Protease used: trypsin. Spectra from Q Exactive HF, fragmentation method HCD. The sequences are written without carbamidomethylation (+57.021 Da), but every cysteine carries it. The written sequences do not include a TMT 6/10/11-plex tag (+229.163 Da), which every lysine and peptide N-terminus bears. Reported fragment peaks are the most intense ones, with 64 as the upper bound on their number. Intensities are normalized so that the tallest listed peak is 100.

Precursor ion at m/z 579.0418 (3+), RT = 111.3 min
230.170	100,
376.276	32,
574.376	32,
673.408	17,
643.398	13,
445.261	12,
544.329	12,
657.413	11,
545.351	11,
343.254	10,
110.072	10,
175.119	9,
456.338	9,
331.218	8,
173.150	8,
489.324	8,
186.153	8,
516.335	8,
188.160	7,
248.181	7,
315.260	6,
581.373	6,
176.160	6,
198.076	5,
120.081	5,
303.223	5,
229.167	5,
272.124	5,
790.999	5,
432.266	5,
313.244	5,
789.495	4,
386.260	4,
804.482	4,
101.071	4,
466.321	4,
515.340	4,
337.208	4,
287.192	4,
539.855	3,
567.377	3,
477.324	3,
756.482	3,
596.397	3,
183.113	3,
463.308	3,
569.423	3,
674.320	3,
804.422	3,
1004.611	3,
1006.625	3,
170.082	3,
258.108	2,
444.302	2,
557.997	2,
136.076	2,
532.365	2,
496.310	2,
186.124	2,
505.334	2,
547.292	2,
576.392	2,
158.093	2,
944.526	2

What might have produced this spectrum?
TNVLFKPTK
How sure: near certain

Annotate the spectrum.
F immonium = 120.081, intact tag = 230.170, a1 = 303.223, b1 = 331.218, y1 = 376.276, b2 = 445.261, y4++ = 466.321, y2 = 477.324, a3 = 516.335, y5++ = 539.855, b3 = 544.329, y3 = 574.376, b6++ = 581.373, y6++ = 596.397, b4 = 657.413, b5 = 804.482

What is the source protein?
Uncharacterized protein (EMIHUDRAFT_109740, R1FEQ5), residues 124 to 132 (not unique: other genes encoding it, 4).

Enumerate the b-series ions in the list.
b1, b2, b3, b4, b5 and b6.

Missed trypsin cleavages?
No site was missed.

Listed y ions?
y1, y2, y3, y4, y5 and y6.